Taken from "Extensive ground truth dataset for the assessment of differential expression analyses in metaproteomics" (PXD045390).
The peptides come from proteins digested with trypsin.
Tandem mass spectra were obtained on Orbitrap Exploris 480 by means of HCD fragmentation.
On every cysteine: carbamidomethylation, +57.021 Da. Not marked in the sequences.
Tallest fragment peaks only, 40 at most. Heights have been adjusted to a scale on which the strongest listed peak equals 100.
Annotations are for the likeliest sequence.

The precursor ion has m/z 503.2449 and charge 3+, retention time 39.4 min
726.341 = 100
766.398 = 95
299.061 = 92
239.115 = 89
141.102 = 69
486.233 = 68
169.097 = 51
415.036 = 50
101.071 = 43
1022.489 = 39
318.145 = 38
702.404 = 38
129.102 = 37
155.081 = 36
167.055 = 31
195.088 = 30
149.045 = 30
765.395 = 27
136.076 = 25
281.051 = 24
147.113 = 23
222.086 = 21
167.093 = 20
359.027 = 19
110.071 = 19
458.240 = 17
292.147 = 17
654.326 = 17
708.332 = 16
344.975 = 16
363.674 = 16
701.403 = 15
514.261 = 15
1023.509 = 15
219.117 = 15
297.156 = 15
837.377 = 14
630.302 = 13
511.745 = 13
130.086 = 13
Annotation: 101.071 is imm(Q), 110.071 is imm(H), 129.102 is y1-H2O, 130.086 is y1-NH3, 136.076 is imm(Y), 141.102 is a2, 147.113 is y1, 169.097 is b2, 297.156 is internal PAQ, 318.145 is internal PGY, 363.674 is y6^2, 458.240 is a5, 486.233 is b5, 511.745 is y9^2, 514.261 is y4, 654.326 is b7, 708.332 is y6-H2O, 726.341 is y6, 837.377 is y7-NH3, 1022.489 is y9
Candidates:
1. PAPGYPAQPDHTEK [highly likely]
PTMs: none | Formula: C67H98N18O22 | Error: +1.7 ppm | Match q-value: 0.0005 | Observed mass: 1506.713 Da | Stretches of unproven order: P1-A2, P3-Y5, P6-A7, P9-D10, H11-E13